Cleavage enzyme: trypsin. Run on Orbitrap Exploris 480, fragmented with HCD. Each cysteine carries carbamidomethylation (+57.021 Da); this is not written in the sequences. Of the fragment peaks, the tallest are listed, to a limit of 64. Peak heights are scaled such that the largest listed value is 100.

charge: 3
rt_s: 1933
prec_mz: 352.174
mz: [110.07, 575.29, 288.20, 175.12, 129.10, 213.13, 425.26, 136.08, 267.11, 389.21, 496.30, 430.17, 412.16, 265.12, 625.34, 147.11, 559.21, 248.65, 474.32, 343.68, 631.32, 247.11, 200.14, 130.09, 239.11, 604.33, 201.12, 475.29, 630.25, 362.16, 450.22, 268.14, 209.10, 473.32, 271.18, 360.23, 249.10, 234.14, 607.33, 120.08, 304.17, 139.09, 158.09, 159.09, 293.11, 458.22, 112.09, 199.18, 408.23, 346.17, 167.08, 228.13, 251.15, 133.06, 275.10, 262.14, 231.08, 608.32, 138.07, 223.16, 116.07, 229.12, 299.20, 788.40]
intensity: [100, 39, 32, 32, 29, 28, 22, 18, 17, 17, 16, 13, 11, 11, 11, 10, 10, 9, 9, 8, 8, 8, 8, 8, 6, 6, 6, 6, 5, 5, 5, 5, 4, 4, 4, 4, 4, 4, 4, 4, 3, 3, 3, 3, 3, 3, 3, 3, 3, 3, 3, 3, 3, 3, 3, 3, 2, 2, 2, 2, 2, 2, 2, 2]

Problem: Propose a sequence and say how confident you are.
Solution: HEYEAHIR, 0.99

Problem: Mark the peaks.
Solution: imm(H) = 110.07, imm(R-NH3) = 112.09, imm(Y) = 136.08, y1-NH3 = 158.09, y1 = 175.12, AH internal = 209.10, y3++ = 213.13, HI-CO internal = 223.16, a2 = 239.11, y4++ = 248.65, b2-H2O = 249.10, HI internal = 251.15, EY-CO internal = 265.12, b2 = 267.11, y2-NH3 = 271.18, EY-H2O internal = 275.10, y2 = 288.20, EY internal = 293.11, y5-H2O++ = 304.17, p-H2O+++ = 346.17, y3-NH3 = 408.23, b3-H2O = 412.16, y3 = 425.26, b3 = 430.17, y7-H2O++ = 450.22, y4 = 496.30, b4 = 559.21, y5-H2O = 607.33, y5 = 625.34, b5 = 630.25, y6 = 788.40

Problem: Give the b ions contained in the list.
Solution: b2, b3, b4 and b5.